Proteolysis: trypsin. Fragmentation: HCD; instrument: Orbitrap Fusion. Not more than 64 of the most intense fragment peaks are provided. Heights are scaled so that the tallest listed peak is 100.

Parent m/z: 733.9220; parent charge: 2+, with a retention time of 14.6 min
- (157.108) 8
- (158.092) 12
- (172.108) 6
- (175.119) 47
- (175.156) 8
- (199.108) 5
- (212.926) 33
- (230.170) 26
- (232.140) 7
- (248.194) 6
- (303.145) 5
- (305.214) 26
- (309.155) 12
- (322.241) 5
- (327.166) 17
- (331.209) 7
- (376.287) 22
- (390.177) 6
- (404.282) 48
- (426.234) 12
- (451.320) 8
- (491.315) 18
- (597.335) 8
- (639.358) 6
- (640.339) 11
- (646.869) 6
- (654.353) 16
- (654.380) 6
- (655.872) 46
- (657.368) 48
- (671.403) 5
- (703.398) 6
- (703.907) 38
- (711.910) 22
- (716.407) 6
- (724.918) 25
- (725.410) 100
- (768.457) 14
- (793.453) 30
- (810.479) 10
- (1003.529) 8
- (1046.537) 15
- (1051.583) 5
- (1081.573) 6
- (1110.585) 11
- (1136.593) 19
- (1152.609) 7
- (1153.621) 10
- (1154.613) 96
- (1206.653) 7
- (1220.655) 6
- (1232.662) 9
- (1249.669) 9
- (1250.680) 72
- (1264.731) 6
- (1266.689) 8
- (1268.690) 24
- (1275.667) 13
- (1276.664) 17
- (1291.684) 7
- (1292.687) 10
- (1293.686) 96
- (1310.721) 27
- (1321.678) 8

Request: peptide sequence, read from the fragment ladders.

Neutral precursor mass: 1465.829 Da, from m/z 733.9220 at charge 2+.

For the y series, read from the C-terminus and start from water plus a proton (19.018):
y1 175.119: +156.101 = R
y2 232.140: +57.021 = G
y3 331.209: +99.069 = V
y ion 657.368: +326.159 = a stretch that the mass alone does not identify
Intact peptide (MH+) less the final y ion: 809.47 = a stretch that the mass alone does not identify

b ladder, starting at 1.007 for a proton, read from the N-terminus:
b1 404.282: +403.275 = V with the terminal +304.21
b2 491.315: +87.033 = S
b3 654.380: +163.065 = Y
b4 810.479: +156.099 = R

That gives [TMTpro]-VSYR[326.159 Da]VGR; these steps do not settle the rest.

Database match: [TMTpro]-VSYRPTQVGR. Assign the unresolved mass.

326.159: PTQ, 326.159 by calculation
Whole peptide: calculated 1465.833 Da, measured 1465.829.

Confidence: 99%
Matched peaks: {"y1": 175.119, "y2": 232.140, "y3": 331.209, "y6": 657.368, "b1": 404.282, "b2": 491.315, "b3": 654.380, "b4": 810.479, "b9^2+": 646.869, "y1-18": 157.108, "y1-17": 158.092, "y6-18": 639.358, "y6-17": 640.339, "y9-17": 1046.537, "b4-17": 793.453, "a1": 376.287, "precursor-18^2+": 724.918, "precursor-17^2+": 725.410, "internal PTQ-18": 309.155, "internal PTQ": 327.166, "internal PTQV": 426.234, "cleaved tag": 305.214}